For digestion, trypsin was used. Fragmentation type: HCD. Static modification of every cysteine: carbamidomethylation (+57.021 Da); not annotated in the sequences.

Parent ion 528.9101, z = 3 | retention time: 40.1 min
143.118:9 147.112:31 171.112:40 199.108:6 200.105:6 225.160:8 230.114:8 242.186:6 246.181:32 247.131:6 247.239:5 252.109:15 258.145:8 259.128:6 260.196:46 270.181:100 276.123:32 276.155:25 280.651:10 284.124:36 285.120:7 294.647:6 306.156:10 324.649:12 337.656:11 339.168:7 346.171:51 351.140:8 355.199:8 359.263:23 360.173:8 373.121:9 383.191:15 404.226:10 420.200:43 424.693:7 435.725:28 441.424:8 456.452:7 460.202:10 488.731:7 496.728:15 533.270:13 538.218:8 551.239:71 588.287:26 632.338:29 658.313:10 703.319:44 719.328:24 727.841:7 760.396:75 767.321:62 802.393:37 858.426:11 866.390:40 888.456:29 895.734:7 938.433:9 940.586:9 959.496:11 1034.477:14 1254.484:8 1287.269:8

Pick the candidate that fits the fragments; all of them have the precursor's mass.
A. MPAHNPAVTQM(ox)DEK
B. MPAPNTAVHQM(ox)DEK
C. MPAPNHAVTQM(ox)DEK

A

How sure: confident, 99%
What each peak is:
  147.112 y1
  258.145 y2-H2O
  259.128 y2-NH3
  276.123 b5++
  276.155 y2
  306.156 int PAH
  324.649 b6++
  420.200 int PAHN
  424.693 y7-H2O++
  538.218 y4
  551.239 b5
  588.287 int PAHNPA
  719.328 b7
  767.321 y6
  802.393 y7-CH4SO
  866.390 y7
  1034.477 y9